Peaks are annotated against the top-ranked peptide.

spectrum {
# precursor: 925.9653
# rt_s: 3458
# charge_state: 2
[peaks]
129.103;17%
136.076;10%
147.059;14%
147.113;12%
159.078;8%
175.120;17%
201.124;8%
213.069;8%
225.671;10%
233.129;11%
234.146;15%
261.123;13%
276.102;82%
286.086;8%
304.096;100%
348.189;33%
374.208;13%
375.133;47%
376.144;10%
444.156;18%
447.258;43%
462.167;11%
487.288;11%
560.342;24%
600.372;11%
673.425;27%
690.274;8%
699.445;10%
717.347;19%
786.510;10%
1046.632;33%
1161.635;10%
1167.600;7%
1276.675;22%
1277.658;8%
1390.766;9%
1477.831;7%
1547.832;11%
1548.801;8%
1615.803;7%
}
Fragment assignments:
- 129.103: y1-H2O
- 136.076: immonium Y
- 147.059: a1
- 147.113: y1
- 159.078: int AS
- 201.124: int SL
- 233.129: int PY-CO
- 234.146: y2
- 261.123: int PY
- 276.102: a2
- 286.086: b2-H2O
- 304.096: b2
- 348.189: y3
- 374.208: int PYI
- 375.133: b3
- 444.156: b4-H2O
- 447.258: y4
- 462.167: b4
- 560.342: y5
- 673.425: y6
- 690.274: b6
- 699.445: int PYILIV
- 786.510: y7
- 1046.632: y9
- 1276.675: y11
- 1547.832: y14
Ranking:
  [Carbamyl]-MEASLDDPYILIVNSK (probable, 85%)
  something unlisted (unlikely, 15%)
Mods: carbamylation on the N-terminus; Molecular formula: C81H131N19O28S; Calculated monoisotopic mass: 1849.9132 Da; Error: +1.6 ppm; Share of listed intensity explained: 81%; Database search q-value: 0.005; Species: Streptomyces peucetius; Order not fixed by the main ion series: M1-E2, P8-Y9

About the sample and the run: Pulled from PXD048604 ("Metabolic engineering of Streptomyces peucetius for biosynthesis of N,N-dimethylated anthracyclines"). Origin (species): Streptomyces peucetius subsp. caesius. Cleavage enzyme: trypsin. Fragmentation was carried out by HCD, with Q Exactive HF as the instrument.